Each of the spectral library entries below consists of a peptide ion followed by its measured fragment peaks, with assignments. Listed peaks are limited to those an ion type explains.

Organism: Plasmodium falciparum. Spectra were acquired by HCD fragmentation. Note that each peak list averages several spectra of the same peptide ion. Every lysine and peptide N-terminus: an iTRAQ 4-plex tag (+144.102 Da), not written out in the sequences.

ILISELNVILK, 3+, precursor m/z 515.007
<pre>
145.108[11.6%] cleaved tag
185.165[4.6%] VI-28 internal
186.124[8.4%] NV-28 internal
199.071[2.7%] SE-18 internal
213.160[1.8%] VI internal
214.119[4.9%] NV internal
217.082[2.5%] SE internal
228.134[7.4%] LN internal
230.198[4.7%] a1
258.193[11.9%] b1
291.215[79.2%] y1
327.202[2.4%] LNV internal
371.277[29.7%] b2
404.299[100.0%] y2
456.367[6.5%] a3
484.362[31.8%] b3
517.383[44.4%] y3
553.383[15.7%] b4-18
571.394[10.5%] b4
616.452[7.2%] y4
672.442[3.3%] a5
682.426[19.6%] b5-18
700.436[34.6%] b5
730.495[3.5%] y5
813.521[12.8%] b6
927.564[12.1%] b7
</pre>
Match probability: 0.99

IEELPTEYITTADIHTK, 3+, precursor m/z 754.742
<pre>
110.071[32.4%] Imm-H
136.076[100.0%] Imm-Y
145.108[31.8%] cleaved tag
256.161[8.1%] y3-18^2
258.193[12.5%] b1
265.164[9.3%] y3^2
291.215[76.0%] y1
310.140[10.8%] PTE-18 internal
328.152[9.7%] PTE internal
387.236[9.9%] b2
392.263[61.0%] y2
511.312[13.5%] y3-18
516.280[68.8%] b3
529.323[40.2%] y3
601.370[11.3%] a4
629.364[98.2%] b4
642.407[22.8%] y4
757.435[11.2%] y5
809.455[11.9%] b6-18
827.466[7.4%] b6
828.471[12.1%] y6
929.518[11.9%] y7
956.507[23.5%] b7
1030.567[18.0%] y8
</pre>
Match probability: 0.99

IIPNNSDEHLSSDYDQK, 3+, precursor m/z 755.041
<pre>
110.071[54.6%] Imm-H
145.107[19.9%] cleaved tag
258.191[26.3%] b1
291.214[24.2%] y1
371.273[43.7%] b2
402.239[15.9%] y2-17
419.270[34.0%] y2
582.787[58.5%] b9^2
639.330[18.7%] b10^2
749.023[36.0%] p-18^3
812.394[15.0%] y5
899.421[25.7%] y6
922.914[18.1%] b15^2
938.412[15.3%] y15-17^2
946.914[100.0%] y15^2
986.449[67.1%] y7
1003.456[32.5%] y16^2
1027.515[36.0%] b8
1099.531[30.5%] y8
</pre>
Match probability: 0.99

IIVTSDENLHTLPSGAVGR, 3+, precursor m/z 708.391
<pre>
110.072[24.5%] Imm-H
145.109[22.8%] cleaved tag
175.119[10.1%] y1
230.199[7.1%] a1
239.115[7.1%] HT internal
244.094[4.8%] EN internal
258.194[18.8%] b1
313.151[6.0%] PSGA internal
371.279[19.7%] b2
459.269[5.6%] y5
470.348[21.3%] b3
488.771[12.0%] y10-18^2
497.776[5.9%] y10^2
546.302[5.7%] y6
553.385[6.2%] b4-18
571.396[7.0%] b4
626.329[5.7%] y7-17
633.847[8.3%] b10^2
643.354[100.0%] y7
675.364[10.5%] b11-18^2
684.370[8.4%] b11^2
702.391[7.0%] p-18^3
756.439[30.6%] y8
773.455[13.0%] b6
827.414[4.9%] y16^2
857.487[49.8%] y9
876.949[4.8%] y17^2
902.499[11.4%] b7
994.546[18.6%] y10
1016.541[15.3%] b8
1129.625[7.3%] b9
</pre>
Match probability: 0.99

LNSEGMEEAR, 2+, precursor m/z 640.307
<pre>
145.108[30.0%] cleaved tag
158.093[22.6%] y1-17
175.119[41.3%] y1
229.130[14.6%] y2-17
246.156[56.4%] y2
372.237[17.6%] b2
375.200[21.1%] y3
441.259[21.6%] b3-18
459.269[11.4%] b3
504.242[11.2%] y4
560.315[11.2%] a4
570.300[20.2%] b4-18
588.311[43.6%] b4
631.304[39.4%] p-18^2
631.798[52.3%] p-17^2
645.332[44.8%] b5
692.303[100.0%] y6
776.373[14.7%] b6
821.346[28.7%] y7
905.419[26.2%] b7
908.378[50.3%] y8
1005.394[11.1%] y9-17
1022.422[78.7%] y9
1034.460[21.4%] b8
</pre>
Match probability: 0.99